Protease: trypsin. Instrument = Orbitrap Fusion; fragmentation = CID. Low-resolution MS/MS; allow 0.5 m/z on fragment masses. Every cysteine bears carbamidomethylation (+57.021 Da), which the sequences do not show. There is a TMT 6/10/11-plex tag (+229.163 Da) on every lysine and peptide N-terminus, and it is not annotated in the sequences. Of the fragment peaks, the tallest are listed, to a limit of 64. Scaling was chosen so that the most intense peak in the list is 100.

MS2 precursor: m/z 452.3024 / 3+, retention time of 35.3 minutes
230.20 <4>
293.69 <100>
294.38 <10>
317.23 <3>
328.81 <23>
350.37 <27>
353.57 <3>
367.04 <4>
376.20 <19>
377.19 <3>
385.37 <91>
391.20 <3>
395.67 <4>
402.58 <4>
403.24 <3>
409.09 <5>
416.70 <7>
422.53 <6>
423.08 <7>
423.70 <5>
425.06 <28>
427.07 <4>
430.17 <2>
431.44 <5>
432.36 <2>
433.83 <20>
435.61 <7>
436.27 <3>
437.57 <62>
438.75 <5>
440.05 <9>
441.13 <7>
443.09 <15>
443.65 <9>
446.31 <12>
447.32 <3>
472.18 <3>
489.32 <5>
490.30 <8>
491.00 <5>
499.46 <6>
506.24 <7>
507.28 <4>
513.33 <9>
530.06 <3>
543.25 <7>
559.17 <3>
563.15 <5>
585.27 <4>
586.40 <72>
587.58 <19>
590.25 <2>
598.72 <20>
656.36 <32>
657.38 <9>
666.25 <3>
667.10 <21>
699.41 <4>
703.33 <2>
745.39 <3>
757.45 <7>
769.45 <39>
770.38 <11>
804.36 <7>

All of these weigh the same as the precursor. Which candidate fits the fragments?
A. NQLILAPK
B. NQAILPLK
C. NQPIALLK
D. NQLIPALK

Candidate B. Tally of matched b and y ions: 8 for A, 11 for B, 4 for C and 9 for D.

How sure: confident
Labelled peaks: 293.69 is y3++; 385.37 is b5++; 586.40 is y3; 769.45 is b5; 656.36 is b4; 350.37 is y4++; 328.81 is b4++; 433.83 is b6++; 376.20 is y1; 587.58 is y3 M+1; 446.31 is p-H2O+++; 770.38 is b5 M+1; 657.38 is b4 M+1; 490.30 is b7++; 543.25 is b3; 489.32 is y2; 699.41 is y4; 377.19 is y1 M+1